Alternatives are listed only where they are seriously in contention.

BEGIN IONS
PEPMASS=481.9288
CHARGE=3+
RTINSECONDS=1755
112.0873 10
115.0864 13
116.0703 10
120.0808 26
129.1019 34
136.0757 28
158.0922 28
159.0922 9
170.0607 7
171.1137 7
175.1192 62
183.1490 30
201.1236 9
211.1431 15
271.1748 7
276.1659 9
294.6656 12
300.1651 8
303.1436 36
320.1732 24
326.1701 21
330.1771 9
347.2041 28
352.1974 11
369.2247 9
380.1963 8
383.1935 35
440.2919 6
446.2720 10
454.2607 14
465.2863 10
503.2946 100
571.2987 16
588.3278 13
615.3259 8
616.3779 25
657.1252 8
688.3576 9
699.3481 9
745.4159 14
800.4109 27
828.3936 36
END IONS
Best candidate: YRPPGQELGVATR, probability 99%
Mods: none | Mass error: +1.1 ppm | Backbone bonds with an ion: 9 of 12 | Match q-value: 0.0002 | From protein: FRAS1-related extracellular matrix protein 2 (FREM2, Q5SZK8) | Protein positions: 786-798 | Precursor neutral mass: 1442.765 Da
What each peak is: 175.12 [y1], 276.17 [y2], 347.20 [y3], 446.27 [y4], 503.29 [y5], 616.38 [y6], 745.42 [y7], 320.17 [b2], 571.30 [b5], 699.35 [b6], 828.39 [b7], 158.09 [y1-NH3], 330.18 [y3-NH3], 303.14 [b2-NH3], 171.11 [internal LG], 112.09 [immonium R-NH3], 136.08 [immonium Y]

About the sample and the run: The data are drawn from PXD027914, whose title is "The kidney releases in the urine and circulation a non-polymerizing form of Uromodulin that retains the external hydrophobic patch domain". Sample organism: Homo sapiens. Sample details: material: urine; method: Orbitrap Exploris 480, FAIMS 3 compensation voltages, 180 min gradient. For digestion, trypsin was used. Note that fragmentation was by HCD.